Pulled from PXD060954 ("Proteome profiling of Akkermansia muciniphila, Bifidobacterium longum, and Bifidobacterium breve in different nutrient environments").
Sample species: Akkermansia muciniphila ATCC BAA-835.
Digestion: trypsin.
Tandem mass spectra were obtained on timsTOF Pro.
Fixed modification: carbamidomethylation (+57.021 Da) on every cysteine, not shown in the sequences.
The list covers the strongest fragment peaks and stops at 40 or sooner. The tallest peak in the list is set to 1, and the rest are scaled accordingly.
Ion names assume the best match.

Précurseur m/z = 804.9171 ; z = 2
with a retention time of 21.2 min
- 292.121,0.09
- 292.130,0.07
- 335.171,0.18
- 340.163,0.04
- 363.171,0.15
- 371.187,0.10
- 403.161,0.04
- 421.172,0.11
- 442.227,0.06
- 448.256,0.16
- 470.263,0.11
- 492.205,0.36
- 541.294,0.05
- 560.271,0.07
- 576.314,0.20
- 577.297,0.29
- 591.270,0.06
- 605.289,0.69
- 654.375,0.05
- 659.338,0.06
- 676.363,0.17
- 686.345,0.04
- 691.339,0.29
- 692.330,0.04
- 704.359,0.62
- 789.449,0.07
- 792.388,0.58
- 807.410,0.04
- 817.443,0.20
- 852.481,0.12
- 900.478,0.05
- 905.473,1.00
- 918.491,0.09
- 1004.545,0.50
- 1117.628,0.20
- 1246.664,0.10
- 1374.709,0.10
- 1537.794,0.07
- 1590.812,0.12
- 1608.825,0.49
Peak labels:
335.171 y3+
448.256 y4+
576.314 y6+
691.339 y7+
792.388 y8+
905.473 y9+
1004.545 y10+
1117.628 y11+
1246.664 y12+
1374.709 y14+
1537.794 y15+
292.130 b3+
363.171 b4+
492.205 b5+
605.289 b6+
704.359 b7+
817.443 b8+
918.491 b9+
686.345 b7-H2O+
900.478 b9-H2O+
577.297 a6+
676.363 a7+
789.449 a8+
1608.825 precursor+
421.172 internal YGAE
Rank 1: AYGAELVLTDGALGMK
Estimated probability: 99%
Not ruled out: none
Chemical formula: C71H117N17O23S | Error: -2.0 ppm | Share of listed intensity explained: 87% | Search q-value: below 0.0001 | Organism: Akkermansia muciniphila | Neutral mass: 1607.820 Da